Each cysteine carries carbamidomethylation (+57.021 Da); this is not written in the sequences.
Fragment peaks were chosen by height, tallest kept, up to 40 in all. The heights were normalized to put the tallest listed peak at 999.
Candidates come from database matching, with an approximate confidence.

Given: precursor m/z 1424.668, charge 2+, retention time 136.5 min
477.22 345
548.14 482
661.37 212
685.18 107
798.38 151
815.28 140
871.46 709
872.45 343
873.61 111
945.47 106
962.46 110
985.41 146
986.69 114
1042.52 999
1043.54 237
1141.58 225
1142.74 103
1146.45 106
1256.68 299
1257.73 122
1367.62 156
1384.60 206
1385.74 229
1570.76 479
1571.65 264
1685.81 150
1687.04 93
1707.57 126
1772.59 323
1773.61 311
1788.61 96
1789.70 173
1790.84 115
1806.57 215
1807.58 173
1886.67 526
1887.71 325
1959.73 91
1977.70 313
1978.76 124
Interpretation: DSENAGQLFNSDGEQDVGNPLLASWGK
Match probability: 99%
Chemical formula: C121H182N34O46 | Explained intensity: 94% | Bond coverage: 14 of 26 | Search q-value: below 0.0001 | From protein: RecBCD enzyme subunit RecC (recC, P07648) | Measured neutral mass: 2847.321 Da
Fragment annotation:
477.22 345 y4
548.14 482 y5
661.37 212 y6
685.18 107 b7-NH3
798.38 151 b8-NH3
815.28 140 b8
871.46 709 y8
872.45 343 y8 isotope
873.61 111 unassigned
945.47 106 b9-NH3
962.46 110 b9
985.41 146 y9
986.69 114 unassigned
1042.52 999 y10
1043.54 237 y10 isotope
1141.58 225 y11
1142.74 103 y11 isotope
1146.45 106 b11-NH3
1256.68 299 y12
1257.73 122 y12 isotope
1367.62 156 y13-NH3 or y26^2+
1384.60 206 y13
1385.74 229 unassigned
1570.76 479 y15
1571.65 264 y15 isotope
1685.81 150 y16
1687.04 93 unassigned
1707.57 126 b16
1772.59 323 y17
1773.61 311 y17 isotope
1788.61 96 b17-H2O
1789.70 173 b17-NH3
1790.84 115 b17-NH3 isotope
1806.57 215 b17
1807.58 173 b17 isotope
1886.67 526 y18
1887.71 325 y18 isotope
1959.73 91 b19-H2O
1977.70 313 b19
1978.76 124 b19 isotope

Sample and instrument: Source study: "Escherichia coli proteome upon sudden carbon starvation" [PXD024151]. Taxonomy: Escherichia coli. The study compares the proteome of Escherichia coli in exponential growth in LB with cells that were suddenly shifted to carbon-free M9 salts for 4 hours. Each condition has two biological replicates, analysed label-free. Sample conditions: material: cells. The sample was digested using trypsin. For these measurements the instrument was LTQ Orbitrap Elite and fragmentation was done by CID. Fragment masses are of low resolution, good to about 0.5 m/z.